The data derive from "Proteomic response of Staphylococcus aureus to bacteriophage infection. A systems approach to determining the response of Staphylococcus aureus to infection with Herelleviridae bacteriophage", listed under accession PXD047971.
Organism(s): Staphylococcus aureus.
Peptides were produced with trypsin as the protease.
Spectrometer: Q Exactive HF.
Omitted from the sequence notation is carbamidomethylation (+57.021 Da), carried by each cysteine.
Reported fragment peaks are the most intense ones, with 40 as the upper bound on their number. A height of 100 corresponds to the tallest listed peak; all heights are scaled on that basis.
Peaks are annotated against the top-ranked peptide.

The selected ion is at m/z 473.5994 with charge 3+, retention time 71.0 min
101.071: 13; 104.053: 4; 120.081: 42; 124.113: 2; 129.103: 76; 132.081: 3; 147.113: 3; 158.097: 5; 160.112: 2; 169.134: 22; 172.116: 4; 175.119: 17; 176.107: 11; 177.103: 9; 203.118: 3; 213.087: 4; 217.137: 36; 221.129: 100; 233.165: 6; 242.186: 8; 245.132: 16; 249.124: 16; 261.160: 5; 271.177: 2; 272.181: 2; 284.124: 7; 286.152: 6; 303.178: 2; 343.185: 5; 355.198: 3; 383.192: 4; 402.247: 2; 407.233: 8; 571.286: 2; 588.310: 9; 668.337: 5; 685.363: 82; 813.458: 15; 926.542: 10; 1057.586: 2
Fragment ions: Imm-Q at 101.07, Imm-M at 104.05, Imm-F at 120.08, y1 at 175.12, int. PD at 213.09, int. LM-28 at 217.14, a2 at 221.13, int. FL-28 at 233.17, int. IK at 242.19, int. LM at 245.13, b2 at 249.12, int. FL at 261.16, int. PDA at 284.12, y2-17 at 286.15, y2 at 303.18, y6^2 at 343.19, int. PDAV at 383.19, y3 at 402.25, y7^2 at 407.23, y5-17 at 571.29, y5 at 588.31, y6-17 at 668.34, y6 at 685.36, y7 at 813.46, y8 at 926.54, y9 at 1057.59
Candidate peptides:
1) TFLMIKPDAVQR	very strong
Modifications: none; Calculated mass: 1417.7752 Da; Error: +0.9 ppm; Share of listed intensity explained: 74%; Bonds covered: 9 of 11; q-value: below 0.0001; Measured neutral mass: 1417.776 Da; Residues whose order the peaks leave open: T1-F2, D8-A9